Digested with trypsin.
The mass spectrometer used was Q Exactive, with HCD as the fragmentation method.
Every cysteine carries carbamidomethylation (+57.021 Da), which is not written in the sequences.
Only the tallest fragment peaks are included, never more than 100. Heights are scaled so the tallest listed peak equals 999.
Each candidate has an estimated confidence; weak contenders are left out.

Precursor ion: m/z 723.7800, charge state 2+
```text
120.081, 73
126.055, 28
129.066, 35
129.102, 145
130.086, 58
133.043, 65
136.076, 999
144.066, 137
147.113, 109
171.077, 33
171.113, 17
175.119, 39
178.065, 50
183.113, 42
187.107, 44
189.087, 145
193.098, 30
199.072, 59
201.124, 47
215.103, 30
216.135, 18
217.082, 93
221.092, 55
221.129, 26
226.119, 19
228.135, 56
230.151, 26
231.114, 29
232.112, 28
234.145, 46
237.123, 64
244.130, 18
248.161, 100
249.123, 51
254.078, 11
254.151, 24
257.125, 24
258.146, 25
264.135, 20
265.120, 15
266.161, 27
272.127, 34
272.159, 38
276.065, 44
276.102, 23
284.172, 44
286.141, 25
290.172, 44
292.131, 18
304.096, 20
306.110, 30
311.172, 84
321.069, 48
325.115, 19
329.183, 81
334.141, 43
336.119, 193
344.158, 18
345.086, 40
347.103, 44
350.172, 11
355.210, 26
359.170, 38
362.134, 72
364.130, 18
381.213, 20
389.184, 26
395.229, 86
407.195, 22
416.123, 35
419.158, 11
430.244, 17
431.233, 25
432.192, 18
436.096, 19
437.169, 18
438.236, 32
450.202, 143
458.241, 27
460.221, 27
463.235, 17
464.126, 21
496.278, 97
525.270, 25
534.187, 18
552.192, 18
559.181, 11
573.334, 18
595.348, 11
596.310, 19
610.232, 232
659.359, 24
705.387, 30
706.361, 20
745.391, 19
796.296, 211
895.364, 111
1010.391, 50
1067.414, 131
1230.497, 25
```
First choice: DTYGDVADCCE(+14.02)K, 0.90
Modified residues: methylation on E11; Monoisotopic mass: 1445.5439 Da; Precursor mass error: +1.1 ppm; Bonds covered: 9 of 11; Observed mass: 1445.545 Da; Residues the ladder does not order: D1-T2, A7-D8
Annotated peaks: 147.113 [y1 +K], 290.172 [y2 +E(+14.02)], 450.202 [y3 +C], 610.232 [y4 +C], 796.296 [y6 +AD], 895.364 [y7 +V], 1010.391 [y8 +D], 1067.414 [y9 +G], 217.082 [b2 +DT], 437.169 [b4 +YG], 552.192 [b5 +D], 129.102 [y1-H2O], 130.086 [y1-NH3], 272.159 [y2-H2O], 432.192 [y3-H2O], 199.072 [b2-H2O], 362.134 [b3-H2O], 419.158 [b4-H2O], 534.187 [b5-H2O], 189.087 [a2], 171.113 [internal-VA], 187.107 [internal-DV-CO], 193.098 [internal-YG-CO], 215.103 [internal-DV], 221.092 [internal-YG], 237.123 [internal-TY-CO], 265.120 [internal-TY], 272.127 [internal-GDV], 276.065 [internal-DC], 276.102 [internal-CE(+14.02)-CO], 286.141 [internal-DVA], 304.096 [internal-CE(+14.02)], 321.069 [internal-CC], 336.119 [internal-YGD], 347.103 [internal-ADC], 436.096 [internal-DCC], 464.126 [internal-CCE(+14.02)], 133.043 [Imm-C(cam)], 136.076 [Imm-Y]